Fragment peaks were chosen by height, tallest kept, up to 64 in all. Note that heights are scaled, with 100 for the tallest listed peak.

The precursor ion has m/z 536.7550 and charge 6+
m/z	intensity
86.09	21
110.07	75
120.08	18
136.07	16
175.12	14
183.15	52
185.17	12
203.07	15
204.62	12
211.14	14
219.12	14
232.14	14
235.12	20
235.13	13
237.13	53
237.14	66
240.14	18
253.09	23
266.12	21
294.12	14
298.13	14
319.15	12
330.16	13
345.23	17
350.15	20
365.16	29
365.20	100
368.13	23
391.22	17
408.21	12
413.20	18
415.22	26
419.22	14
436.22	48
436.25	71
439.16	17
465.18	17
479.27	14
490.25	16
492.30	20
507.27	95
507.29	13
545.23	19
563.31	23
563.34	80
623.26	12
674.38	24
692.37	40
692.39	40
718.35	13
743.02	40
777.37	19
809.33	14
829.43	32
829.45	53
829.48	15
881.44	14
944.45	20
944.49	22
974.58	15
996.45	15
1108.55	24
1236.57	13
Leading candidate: VHQAAPLSDAPHDDAHGNFQYDHEAFLGR (prob. 0.90)
Theoretical neutral mass: 3214.4605 Da; Precursor error: +8.0 ppm; Protein match: Reticulocalbin-3 (RCN3, Q96D15); Protein positions: 34-62; Taxon: Homo sapiens; Residues whose order the peaks leave open: V1-H2, P6-H12, D13-H16, G17-Y21
Peaks accounted for:
86.09	21	imm L/I
110.07	75	imm H
120.08	18	?
136.07	16	imm Y
175.12	14	y1
183.15	52	?
185.17	12	?
203.07	15	?
204.62	12	?
211.14	14	?
219.12	14	b2-H2O
232.14	14	y2
235.12	20	?
235.13	13	?
237.13	53	?
237.14	66	b2
240.14	18	internal-AAP
253.09	23	?
266.12	21	?
294.12	14	?
298.13	14	?
319.15	12	?
330.16	13	?
345.23	17	y3
350.15	20	internal-PHD
365.16	29	?
365.20	100	b3
368.13	23	internal-HDD
391.22	17	?
408.21	12	internal-HQAA
413.20	18	?
415.22	26	y7^2+
419.22	14	?
436.22	48	b4
436.25	71	?
439.16	17	internal-HDDA
465.18	17	?
479.27	14	a5
490.25	16	b5-NH3
492.30	20	y4
507.27	95	b5
507.29	13	?
545.23	19	?
563.31	23	?
563.34	80	y5
623.26	12	?
674.38	24	y6-H2O
692.37	40	y6
692.39	40	?
718.35	13	?
743.02	40	?
777.37	19	y13^2+
809.33	14	?
829.43	32	y7
829.45	53	?
829.48	15	?
881.44	14	?
944.45	20	y8
944.49	22	?
974.58	15	?
996.45	15	y17^2+
1108.55	24	?
1236.57	13	?

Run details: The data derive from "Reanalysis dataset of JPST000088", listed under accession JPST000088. In terms of species, the sample is from Homo sapiens. Proteolysis: trypsin. What were the spectra measured on? TripleTOF 5600.